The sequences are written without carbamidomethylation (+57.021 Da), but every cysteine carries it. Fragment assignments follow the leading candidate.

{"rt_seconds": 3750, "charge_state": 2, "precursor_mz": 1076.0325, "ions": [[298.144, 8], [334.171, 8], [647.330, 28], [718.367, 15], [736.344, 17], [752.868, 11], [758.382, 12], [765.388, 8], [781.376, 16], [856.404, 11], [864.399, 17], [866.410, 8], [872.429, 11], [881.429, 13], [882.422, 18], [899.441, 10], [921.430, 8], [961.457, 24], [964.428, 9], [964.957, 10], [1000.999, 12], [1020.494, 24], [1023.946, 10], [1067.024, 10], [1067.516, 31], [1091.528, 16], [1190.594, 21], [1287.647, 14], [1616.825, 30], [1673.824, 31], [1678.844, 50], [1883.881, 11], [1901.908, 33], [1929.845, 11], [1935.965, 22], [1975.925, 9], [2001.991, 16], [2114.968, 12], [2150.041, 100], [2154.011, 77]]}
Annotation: 647.330 [y7+]; 718.367 [y8+]; 961.457 [y10+]; 1287.647 [y14+]; 736.344 [b7+]; 864.399 [b9+]; 921.430 [b10+]; 1020.494 [b11+]; 1091.528 [b12+]; 1190.594 [b13+]; 1901.908 [b21-H2O+]; 2001.991 [b22-NH3+]; 1067.024 [prec-H2O++]; 1067.516 [prec-NH3++]
Candidate peptides:
  VSISTTM[Oxidation]GAGVAVDQAGLSASVN: fairly confident, 90%
PTMs: oxidation on M7
Formula: C88H151N25O35S
Calculated mass: 2150.0525 Da
Species: Escherichia coli
Precursor neutral mass: 2150.050 Da

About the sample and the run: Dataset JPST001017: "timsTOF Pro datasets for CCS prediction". Sample origin: Escherichia coli. Conditions of this sample: run type: fraction series; extract: tryptic digest, SCX StageTip fractionation; fraction: SCX fraction 1. The protein sample was treated with trypsin for digestion. For these measurements the instrument was timsTOF Pro.